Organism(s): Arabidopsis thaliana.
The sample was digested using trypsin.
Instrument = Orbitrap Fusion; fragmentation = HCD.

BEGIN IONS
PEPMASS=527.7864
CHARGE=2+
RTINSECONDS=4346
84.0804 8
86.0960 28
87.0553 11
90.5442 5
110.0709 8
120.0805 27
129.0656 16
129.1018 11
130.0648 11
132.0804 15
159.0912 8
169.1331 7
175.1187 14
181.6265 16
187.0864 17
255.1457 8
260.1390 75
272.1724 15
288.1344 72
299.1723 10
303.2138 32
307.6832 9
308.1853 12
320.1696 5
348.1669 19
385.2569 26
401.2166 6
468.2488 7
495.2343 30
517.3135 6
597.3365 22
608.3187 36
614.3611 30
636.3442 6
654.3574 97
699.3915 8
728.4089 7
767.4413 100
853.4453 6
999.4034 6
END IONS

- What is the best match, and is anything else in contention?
  TWIGPDIPR
Probability: 0.99
Alternative assignments: none found

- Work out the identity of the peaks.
  86.0960 is imm. L/I, 159.0912 is imm. W, 175.1187 is y1+, 255.1457 is y2-NH3+, 260.1390 is a2+, 272.1724 is y2+, 288.1344 is b2+, 299.1723 is y5++, 385.2569 is y3+, 401.2166 is b3+, 597.3365 is y5+, 636.3442 is y6-H2O+, 654.3574 is y6+, 767.4413 is y7+